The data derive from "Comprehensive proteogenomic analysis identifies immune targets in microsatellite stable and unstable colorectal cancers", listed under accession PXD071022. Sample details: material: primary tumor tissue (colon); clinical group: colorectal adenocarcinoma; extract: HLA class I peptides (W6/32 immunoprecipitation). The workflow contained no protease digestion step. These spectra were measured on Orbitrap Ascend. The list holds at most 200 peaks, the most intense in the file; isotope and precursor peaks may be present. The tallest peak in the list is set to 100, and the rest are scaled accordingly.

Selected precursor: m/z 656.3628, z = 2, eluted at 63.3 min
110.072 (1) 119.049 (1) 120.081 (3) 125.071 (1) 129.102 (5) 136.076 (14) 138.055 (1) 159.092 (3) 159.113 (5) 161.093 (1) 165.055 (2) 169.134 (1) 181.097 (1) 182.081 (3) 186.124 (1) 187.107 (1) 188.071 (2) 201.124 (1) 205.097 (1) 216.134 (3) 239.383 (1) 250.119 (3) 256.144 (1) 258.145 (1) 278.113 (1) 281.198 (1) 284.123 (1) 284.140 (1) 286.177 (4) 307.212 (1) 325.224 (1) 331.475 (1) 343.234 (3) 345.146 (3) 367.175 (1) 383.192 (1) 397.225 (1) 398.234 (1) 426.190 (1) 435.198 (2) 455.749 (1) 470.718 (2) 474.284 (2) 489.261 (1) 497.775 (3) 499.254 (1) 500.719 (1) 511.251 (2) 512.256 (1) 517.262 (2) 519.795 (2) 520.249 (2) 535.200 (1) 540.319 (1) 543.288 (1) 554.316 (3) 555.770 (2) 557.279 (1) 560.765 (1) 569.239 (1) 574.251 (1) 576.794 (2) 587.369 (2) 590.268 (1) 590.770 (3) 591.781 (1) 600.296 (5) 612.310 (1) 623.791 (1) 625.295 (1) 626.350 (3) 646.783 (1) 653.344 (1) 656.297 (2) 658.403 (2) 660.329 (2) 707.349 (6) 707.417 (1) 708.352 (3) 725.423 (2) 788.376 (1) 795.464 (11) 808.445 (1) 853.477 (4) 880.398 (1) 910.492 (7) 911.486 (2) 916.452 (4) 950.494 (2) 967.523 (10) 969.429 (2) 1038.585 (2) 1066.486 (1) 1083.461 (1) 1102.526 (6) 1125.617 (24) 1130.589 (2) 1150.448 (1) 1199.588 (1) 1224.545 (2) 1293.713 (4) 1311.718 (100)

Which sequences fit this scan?
  SVSKDHALRLW, probability 0.99

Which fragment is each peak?
y1 = 205.097; y3 = 474.284; y4 = 587.369; y5 = 658.403; y6 = 795.464; y6++ = 398.234; y7 = 910.492; y7++ = 455.749; y8 = 1038.585; y8++ = 519.795; y9 = 1125.617; b2 = 187.107; b5 = 517.262; b9++ = 497.775; b10++ = 554.316; b5-H2O = 499.254; b7-H2O = 707.349; b9-NH3++ = 489.261; a2 = 159.113; parent = 1311.718; imm H = 110.072; imm W = 159.092; b7-H2O isotope = 708.352
Likely interfering peptide: KTLPADVQNYY (2+, m/z 656.33): y1 = 182.081; b3 = 343.234; y2 = 345.146; b6 = 626.350; b7 = 725.423; b8 = 853.477; b9 = 967.523; y8 = 969.429; b10 = 1130.589